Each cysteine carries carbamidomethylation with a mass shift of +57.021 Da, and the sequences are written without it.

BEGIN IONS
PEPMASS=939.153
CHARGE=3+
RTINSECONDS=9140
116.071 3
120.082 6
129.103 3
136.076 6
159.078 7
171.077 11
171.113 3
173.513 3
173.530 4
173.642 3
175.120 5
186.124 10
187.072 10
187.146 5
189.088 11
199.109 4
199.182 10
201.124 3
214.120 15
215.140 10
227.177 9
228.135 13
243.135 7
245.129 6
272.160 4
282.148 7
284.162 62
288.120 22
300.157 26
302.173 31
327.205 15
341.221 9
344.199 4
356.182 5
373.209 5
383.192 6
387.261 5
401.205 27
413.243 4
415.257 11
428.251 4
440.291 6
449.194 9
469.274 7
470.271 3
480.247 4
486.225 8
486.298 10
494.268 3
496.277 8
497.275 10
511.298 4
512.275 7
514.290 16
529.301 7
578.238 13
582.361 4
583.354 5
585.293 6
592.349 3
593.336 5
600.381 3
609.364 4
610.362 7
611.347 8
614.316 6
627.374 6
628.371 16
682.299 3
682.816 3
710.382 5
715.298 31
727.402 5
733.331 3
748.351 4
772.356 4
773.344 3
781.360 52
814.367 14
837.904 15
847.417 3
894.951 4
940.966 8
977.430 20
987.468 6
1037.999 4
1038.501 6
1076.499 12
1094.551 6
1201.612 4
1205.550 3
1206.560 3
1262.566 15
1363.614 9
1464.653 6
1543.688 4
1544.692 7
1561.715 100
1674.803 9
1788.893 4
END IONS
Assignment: STLINVLTGELLPTTGEVYVHENCR
Reliability: confident
Theoretical neutral mass: 2814.4222 Da
Intensity explained: 78%
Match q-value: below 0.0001
Protein match: Elongation factor 3 (CEF3, P25997)
Order taken from the database: S1-T2, T8-L11, N23-C24
Fragment annotation:
136.08 immonium Y
159.08 TG internal
171.08 b2-H2O
171.11 PT-CO internal
175.12 y1
186.12 NV-CO internal
187.07 GE internal
187.15 TL-CO internal
189.09 b2
199.11 PT internal
199.18 LI-CO internal
214.12 NV internal
215.14 TL internal
227.18 LI internal
228.14 IN internal
243.14 EL internal
272.16 LTG internal
282.15 GEL-H2O internal
284.16 b3-H2O
288.12 TGE internal
300.16 GEL internal
302.17 b3
327.21 INV internal
341.22 LIN internal
387.26 a4
401.21 LTGE internal
413.24 GELL internal
415.26 b4
428.25 NVLT internal
440.29 LINV internal
449.19 y3
486.23 PTTGE internal
512.28 b5-NH3
529.30 b5
578.24 y4
585.29 PTTGEV internal
610.36 b6-H2O
611.35 b6-NH3
628.37 b6
715.30 y5
772.36 y13-H2O++
781.36 y13++
814.37 y6
837.90 y14++
977.43 y7
1038.00 y18++
1038.50 y18++ isotope
1076.50 y8
1094.55 y19++
1205.55 y9
1206.56 y9 isotope
1262.57 y10
1363.61 y11
1464.65 y12
1544.69 y13-NH3
1561.72 y13
1674.80 y14

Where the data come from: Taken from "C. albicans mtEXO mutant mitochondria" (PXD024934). Sample origin: Candida albicans. Experimental condition: material: isolated mitochondria; extract: FASP trypsin digest. Protease used: trypsin. Fragment spectra were generated by HCD and measured on LTQ Orbitrap Elite.